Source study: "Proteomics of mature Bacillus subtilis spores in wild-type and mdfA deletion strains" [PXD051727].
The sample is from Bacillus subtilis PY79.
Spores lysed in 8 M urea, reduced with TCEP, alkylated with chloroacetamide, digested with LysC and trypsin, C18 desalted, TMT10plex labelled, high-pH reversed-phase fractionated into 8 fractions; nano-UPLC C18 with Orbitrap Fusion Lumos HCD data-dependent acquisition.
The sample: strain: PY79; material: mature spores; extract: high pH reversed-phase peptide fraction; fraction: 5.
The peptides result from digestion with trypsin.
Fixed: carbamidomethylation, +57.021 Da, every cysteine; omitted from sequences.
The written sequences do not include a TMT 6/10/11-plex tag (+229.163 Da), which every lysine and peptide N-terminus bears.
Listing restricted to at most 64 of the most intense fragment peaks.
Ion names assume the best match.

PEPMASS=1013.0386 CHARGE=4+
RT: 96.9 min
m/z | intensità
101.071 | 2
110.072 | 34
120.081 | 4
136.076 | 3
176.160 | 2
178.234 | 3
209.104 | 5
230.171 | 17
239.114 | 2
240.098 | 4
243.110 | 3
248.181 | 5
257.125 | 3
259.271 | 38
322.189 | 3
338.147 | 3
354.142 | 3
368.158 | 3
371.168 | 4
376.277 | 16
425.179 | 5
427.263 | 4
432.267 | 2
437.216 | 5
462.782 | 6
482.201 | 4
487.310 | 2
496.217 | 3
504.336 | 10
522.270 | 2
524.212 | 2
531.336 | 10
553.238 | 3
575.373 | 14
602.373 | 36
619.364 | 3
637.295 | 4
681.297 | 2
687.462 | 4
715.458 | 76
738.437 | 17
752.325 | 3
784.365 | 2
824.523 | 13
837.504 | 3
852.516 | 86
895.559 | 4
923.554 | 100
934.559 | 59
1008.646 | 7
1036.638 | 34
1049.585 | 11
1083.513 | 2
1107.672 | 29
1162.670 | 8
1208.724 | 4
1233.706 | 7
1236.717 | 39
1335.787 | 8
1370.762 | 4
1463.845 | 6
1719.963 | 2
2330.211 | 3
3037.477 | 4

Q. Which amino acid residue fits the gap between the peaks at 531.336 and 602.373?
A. Peak-to-peak difference 71.037; matches alanine (A), residue mass 71.037.

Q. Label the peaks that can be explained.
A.
101.071 imm(Q)
110.072 imm(H)
120.081 imm(F)
136.076 imm(Y)
209.104 int(HA)
230.171 tag ion
243.110 int(QGG)
257.125 int(QQ)
322.189 int(ALH)
338.147 int(AEH)
371.168 int(QQGG)
376.277 y1
432.267 b2
437.216 int(HALD)
487.310 y2-NH3
504.336 y2
531.336 b3
575.373 y3
602.373 b4
687.462 a5
715.458 b5
738.437 y4
824.523 a6
837.504 y5
852.516 b6
895.559 a7
923.554 b7
934.559 y6
1008.646 a8
1036.638 b8
1049.585 y7
1107.672 b9
1162.670 y8
1208.724 a10
1233.706 y9
1236.717 b10
1335.787 b11
1370.762 y10
1463.845 b12
1719.963 b14
2330.211 y20

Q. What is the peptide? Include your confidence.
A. TTVALHAIAEVQQQGGQAAFIDAEHALDPVYAQK
Confidence: 99%

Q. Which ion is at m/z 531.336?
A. The signal at m/z 531.336 corresponds to b3, namely the first 3 residues (TTV), charge 1+.